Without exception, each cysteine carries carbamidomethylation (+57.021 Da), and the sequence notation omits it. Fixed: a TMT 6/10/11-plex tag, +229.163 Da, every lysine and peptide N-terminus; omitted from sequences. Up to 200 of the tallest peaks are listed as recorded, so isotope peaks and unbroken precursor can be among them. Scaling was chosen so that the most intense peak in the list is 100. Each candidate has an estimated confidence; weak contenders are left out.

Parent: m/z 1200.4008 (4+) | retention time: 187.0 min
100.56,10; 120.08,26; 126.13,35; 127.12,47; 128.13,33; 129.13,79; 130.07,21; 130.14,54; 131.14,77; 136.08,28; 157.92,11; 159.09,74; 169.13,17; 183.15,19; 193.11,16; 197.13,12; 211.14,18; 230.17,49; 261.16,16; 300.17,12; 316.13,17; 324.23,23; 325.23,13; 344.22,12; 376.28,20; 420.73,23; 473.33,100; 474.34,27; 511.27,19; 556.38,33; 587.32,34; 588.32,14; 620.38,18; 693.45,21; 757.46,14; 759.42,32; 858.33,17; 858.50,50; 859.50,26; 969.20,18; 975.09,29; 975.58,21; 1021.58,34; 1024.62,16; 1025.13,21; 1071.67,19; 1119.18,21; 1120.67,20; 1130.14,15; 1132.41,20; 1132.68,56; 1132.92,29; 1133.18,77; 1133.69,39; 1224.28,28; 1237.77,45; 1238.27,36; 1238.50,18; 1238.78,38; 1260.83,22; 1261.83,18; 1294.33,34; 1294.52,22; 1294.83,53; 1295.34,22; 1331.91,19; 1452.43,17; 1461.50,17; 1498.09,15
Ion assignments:
* 376.28 = y1
* 473.33 = y2
* 620.38 = y3
* 757.46 = y4
* 1071.67 = y7
* 344.22 = b1
* 587.32 = b3
* 759.42 = b5
* 1021.58 = b7
* 511.27 = b7++
* 1120.67 = b8
* 975.09 = b14++
* 1024.62 = b15++
* 1132.68 = b17++
* 1237.77 = b19++
* 1294.33 = b20++
* 858.33 = b6 or y5
* 120.08 = immonium F
* 136.08 = immonium Y
* 159.09 = immonium W
* 474.34 = y2 M+1
* 588.32 = b3 M+1
Interpretation: NQDATVYVGGLDEKVSEPLLWELFLQAGPVVNTHM[+15.9949]PK
Confidence in the match: 0.90
PTMs: oxidation on M35
Formula: C210[13C]12H348N49[15N]3O63S
Intensity explained: 34%
Backbone bonds with an ion: 15 of 36
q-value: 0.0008
Precursor neutral mass: 4797.574 Da
Order not fixed by the main ion series: Q2-D3, A4-T5, V6-Y7, G9-K14, S16-E17, P18-L19, W21-V30, V31-T33

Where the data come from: The biological source of the sample is Mus musculus. Peptides were produced with trypsin as the protease. How were the spectra acquired? On LTQ Orbitrap Elite, using HCD. Expect fragment mass errors of up to 0.5 m/z.